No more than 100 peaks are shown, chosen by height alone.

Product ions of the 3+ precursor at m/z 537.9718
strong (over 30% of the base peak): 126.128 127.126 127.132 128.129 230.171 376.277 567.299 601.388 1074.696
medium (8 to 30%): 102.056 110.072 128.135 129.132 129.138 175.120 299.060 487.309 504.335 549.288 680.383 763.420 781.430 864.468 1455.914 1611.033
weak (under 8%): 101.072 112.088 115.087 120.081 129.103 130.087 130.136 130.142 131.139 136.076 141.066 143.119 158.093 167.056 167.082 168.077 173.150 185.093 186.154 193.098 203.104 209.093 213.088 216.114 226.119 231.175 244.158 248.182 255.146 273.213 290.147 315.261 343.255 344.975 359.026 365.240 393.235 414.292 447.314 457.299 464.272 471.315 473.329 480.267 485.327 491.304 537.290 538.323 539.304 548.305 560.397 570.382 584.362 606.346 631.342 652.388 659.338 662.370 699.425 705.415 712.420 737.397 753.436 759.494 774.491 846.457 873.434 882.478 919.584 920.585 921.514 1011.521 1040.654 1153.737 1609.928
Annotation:
376.277	y1+ +K(+229.16)
504.335	y2+ +Q
601.388	y3+ +P
393.235	b1+ +(+229.16)-Y
480.267	b2+ +S
567.299	b3+ +S
680.383	b4+ +I
781.430	b5+ +T
882.478	b6+ +T
1011.521	b7+ +E
487.309	y2-NH3+
244.158	y2-NH3++
584.362	y3-NH3+
712.420	y4-H2O+
549.288	b3-H2O+
662.370	b4-H2O+
763.420	b5-H2O+
864.468	b6-H2O+
365.240	a1+
652.388	a4+
753.436	a5+
185.093	internal-TT-H2O
203.104	internal-TT
226.119	internal-PQ
101.072	imm(Q)
102.056	imm(E)
136.076	imm(Y)
230.171	cleaved tag
126.128	tag reporter
127.126	tag reporter
127.132	tag reporter
128.129	tag reporter
128.135	tag reporter
129.132	tag reporter
129.138	tag reporter
130.136	tag reporter
130.142	tag reporter
131.139	tag reporter
231.175	cleaved tag 13C
Top hit: (+229.16)-YSSITTEPQK(+229.16) [0.99]
Modified residues: a TMT 6/10/11-plex tag on the N-terminus and a TMT 6/10/11-plex tag on K10 | Formula: C66[13C]8H120N14[15N]2O23 | Calculated mass: 1610.8921 Da | Mass error: +0.9 ppm | Share of listed intensity explained: 70% | Backbone bonds with an ion: 9 of 9 | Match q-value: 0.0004 | Protein match: Aminotransferase (asdA, Q0K7D7) | Location: 353-362 | Species: Cupriavidus necator | Stretches of unproven order: none

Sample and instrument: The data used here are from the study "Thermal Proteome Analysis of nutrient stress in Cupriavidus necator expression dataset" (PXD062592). This one is from Cupriavidus necator H16. Recorded for this sample: strain: H16; material: cells. The protein sample was treated with trypsin for digestion. Mass spectrometer used: Q Exactive. Multiply charged fragments may be listed at their singly charged m/z, since the data were charge-deconvoluted.